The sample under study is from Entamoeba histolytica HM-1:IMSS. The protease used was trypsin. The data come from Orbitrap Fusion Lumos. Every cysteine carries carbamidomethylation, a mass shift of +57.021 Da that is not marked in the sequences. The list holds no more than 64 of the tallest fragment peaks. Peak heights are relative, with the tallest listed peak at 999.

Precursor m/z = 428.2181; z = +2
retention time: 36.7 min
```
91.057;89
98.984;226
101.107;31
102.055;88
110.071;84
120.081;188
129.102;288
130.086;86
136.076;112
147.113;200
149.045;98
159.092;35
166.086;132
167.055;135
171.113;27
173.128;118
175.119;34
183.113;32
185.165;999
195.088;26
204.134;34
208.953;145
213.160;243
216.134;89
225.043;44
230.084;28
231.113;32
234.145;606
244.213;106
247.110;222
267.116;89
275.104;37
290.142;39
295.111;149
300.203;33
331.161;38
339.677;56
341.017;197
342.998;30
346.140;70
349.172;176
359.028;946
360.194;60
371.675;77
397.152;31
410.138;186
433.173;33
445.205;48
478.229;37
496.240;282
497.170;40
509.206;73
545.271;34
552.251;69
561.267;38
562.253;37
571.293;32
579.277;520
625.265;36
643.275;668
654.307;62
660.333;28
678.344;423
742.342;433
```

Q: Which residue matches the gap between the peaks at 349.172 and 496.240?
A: A difference of 147.068 is observed; it matches phenylalanine (F), residue mass 147.068.

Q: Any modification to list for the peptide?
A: Yes. Mods: oxidation on M3.

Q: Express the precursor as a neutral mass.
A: 854.422 Da, obtained as 2 × (m/z − 1.00728).

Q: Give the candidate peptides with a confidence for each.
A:
  IVM[Oxidation]FDSK, 0.99

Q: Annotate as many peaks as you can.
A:
Imm-K 101.107
Imm-F 120.081
y1-H2O 129.102
y1-NH3 130.086
y1 147.113
a2 185.165
b2 213.160
y2-H2O 216.134
y2 234.145
int VM[Oxidation] 247.110
int M[Oxidation]F-CO 267.116
int M[Oxidation]F 295.111
y3-H2O 331.161
y6-CH4SO++ 339.677
y3 349.172
b3 360.194
y6++ 371.675
int M[Oxidation]FD 410.138
y4-H2O 478.229
y4 496.240
int M[Oxidation]FDS 497.170
int VM[Oxidation]FD 509.206
y5-CH4SO 579.277
y5-H2O 625.265
y5 643.275
y6-CH4SO 678.344
y6 742.342